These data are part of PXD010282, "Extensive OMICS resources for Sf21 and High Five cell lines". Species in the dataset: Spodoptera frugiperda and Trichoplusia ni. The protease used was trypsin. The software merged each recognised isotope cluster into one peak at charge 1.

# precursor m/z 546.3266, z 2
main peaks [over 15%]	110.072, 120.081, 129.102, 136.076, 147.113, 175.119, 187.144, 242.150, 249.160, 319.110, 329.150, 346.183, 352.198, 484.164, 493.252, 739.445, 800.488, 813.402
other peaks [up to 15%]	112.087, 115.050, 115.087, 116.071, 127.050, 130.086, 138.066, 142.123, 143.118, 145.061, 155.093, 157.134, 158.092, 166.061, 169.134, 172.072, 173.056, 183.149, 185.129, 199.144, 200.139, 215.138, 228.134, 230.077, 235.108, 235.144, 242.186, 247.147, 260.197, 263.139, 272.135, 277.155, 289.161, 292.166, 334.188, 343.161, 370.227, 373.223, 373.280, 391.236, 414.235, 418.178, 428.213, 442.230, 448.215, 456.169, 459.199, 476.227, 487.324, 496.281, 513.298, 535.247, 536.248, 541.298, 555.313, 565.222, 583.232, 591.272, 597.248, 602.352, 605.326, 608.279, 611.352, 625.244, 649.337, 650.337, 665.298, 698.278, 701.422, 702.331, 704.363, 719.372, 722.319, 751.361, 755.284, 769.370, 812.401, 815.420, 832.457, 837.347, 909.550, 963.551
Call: KYVVDNILK
Confidence: very strong
Formula: C51H86N12O14
Theoretical neutral mass: 1090.6386 Da
Error: +0.0 ppm
Cleavages seen: 8 of 8
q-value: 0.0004
Observed mass: 1090.639 Da
Order not shown by the fragments: none
Labelled peaks:
y1-H2O: 129.102
imm. Y: 136.076
y1: 147.113
y7: 800.488
y2: 260.197
y8: 963.551
y1-NH3: 130.086
y6: 701.422
y4: 487.324
y5: 602.352
b6: 719.372
b2: 292.166
b7: 832.457
b3-H2O: 373.223
b3: 391.236
y3: 373.280
b5: 605.326
y2-H2O: 242.186